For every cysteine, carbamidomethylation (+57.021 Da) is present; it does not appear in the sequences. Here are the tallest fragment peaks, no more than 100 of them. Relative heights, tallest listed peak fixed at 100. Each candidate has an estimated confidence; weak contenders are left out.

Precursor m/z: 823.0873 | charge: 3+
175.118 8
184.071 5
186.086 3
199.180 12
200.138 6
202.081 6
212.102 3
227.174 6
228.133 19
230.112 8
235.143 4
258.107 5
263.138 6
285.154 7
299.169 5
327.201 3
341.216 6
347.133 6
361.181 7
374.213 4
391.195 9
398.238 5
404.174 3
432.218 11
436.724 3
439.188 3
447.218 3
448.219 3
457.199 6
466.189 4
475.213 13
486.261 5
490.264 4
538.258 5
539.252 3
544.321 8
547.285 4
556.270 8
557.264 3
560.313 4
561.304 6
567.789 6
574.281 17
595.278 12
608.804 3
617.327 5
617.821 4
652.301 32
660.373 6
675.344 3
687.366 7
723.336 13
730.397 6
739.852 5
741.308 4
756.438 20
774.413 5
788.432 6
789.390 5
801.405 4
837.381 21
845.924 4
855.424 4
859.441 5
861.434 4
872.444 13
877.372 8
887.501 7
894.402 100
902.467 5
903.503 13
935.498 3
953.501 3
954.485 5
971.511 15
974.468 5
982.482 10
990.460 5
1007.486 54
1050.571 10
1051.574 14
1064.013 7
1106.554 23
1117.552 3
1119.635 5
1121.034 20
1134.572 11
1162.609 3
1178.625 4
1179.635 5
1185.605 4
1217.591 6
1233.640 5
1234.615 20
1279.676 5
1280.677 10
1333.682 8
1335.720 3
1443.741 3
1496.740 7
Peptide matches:
#1 SSTQAVINAVYVQVLGNAGYAGER (0.99)
Formula: C107H171N31O36; Error: -4.1 ppm; Intensity explained: 65%; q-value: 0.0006
Matched peaks:
175.12 → y1
361.18 → y3
432.22 → y4
595.28 → y5
652.30 → y6
723.34 → y7
837.38 → y8
894.40 → y9
1007.49 → y10
1106.55 → y11
1234.62 → y12
1333.68 → y13
1496.74 → y14
404.17 → b4
475.21 → b5
574.28 → b6
687.37 → b7
801.41 → b8
872.44 → b9
971.51 → b10
1134.57 → b11
1233.64 → b12
877.37 → y9-NH3
439.19 → y9-NH3(2+)
990.46 → y10-NH3
1217.59 → y12-NH3
608.80 → y12-H2O(2+)
258.11 → b3-H2O
457.20 → b5-H2O
556.27 → b6-H2O
855.42 → b9-NH3
953.50 → b10-H2O
954.49 → b10-NH3
1117.55 → b11-NH3
1443.74 → b14-NH3
447.22 → a5
186.09 → int. NA
200.14 → int. IN-CO
212.10 → int. TQ-H2O
228.13 → int. IN
230.11 → int. TQ
235.14 → int. VY-CO
263.14 → int. VY
285.15 → int. NAV
299.17 → int. QAV
327.20 → int. VIN
341.22 → int. QVL
391.20 → int. YVQ
398.24 → int. AVIN
448.22 → int. NAVY
490.26 → int. VYVQ

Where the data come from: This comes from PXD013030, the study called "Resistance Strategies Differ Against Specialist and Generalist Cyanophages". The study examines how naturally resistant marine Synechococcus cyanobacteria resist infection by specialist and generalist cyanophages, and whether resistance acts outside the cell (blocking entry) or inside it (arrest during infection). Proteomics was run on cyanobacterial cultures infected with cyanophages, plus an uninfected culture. Conditions of this sample: organism: Synechococcus; treatment: cyanophage infection. The proteins underwent trypsin digestion. Fragmentation: HCD; instrument: Q Exactive.